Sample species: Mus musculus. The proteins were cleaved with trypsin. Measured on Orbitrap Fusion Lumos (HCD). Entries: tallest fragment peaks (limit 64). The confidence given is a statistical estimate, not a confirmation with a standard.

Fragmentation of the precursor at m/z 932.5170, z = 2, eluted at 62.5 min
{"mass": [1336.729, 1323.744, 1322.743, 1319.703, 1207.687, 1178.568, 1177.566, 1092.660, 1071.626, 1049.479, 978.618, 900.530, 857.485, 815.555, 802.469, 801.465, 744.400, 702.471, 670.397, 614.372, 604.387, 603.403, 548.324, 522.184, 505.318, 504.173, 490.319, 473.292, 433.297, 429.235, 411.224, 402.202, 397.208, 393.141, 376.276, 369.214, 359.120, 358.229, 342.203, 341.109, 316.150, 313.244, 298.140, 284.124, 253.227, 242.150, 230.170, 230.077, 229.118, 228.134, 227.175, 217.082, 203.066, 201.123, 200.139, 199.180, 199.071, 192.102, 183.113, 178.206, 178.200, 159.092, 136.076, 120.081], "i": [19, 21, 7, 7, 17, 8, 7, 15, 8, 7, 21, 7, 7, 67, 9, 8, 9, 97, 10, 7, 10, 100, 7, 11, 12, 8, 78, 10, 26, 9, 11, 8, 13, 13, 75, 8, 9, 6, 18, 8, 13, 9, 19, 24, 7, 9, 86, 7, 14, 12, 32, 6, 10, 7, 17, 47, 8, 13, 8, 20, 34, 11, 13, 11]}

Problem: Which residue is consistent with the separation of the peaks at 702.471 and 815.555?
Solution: A difference of 113.084 is observed; it matches leucine or isoleucine (L/I), residue mass 113.084.

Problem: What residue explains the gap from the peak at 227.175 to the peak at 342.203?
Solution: With a residue mass of 115.027, aspartate (D) matches the gap of 115.028.

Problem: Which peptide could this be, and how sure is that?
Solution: ILDSVEDNYIVLNK(+229.16)
Probability: 99%
Lower-ranked matches: none

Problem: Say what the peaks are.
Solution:
376.276 y1
490.319 y2
603.403 y3
702.471 y4
815.555 y5
978.618 y6
1092.660 y7
1207.687 y8
1336.729 y9
227.175 b2
342.203 b3
429.235 b4
1049.479 b9
473.292 y2-NH3
1319.703 y9-NH3
411.224 b4-H2O
199.180 a2
200.139 int LN-CO
201.123 int LD-CO
203.066 int DS
228.134 int LN
229.118 int LD
230.077 int DN
298.140 int LDS-H2O
316.150 int LDS
341.109 int EDN-H2O
359.120 int EDN
393.141 int DNY
522.184 int EDNY
136.076 imm(Y)
230.170 tag ion

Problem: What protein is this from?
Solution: Insulin receptor (Insr, P15208), residues 163 to 176.

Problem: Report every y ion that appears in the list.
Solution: y1, y2, y3, y4, y5, y6, y7, y8 and y9.

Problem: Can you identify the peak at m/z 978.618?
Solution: Identity of m/z 978.618: y6 - the last 6 residues (YIVLNK), charge 1+.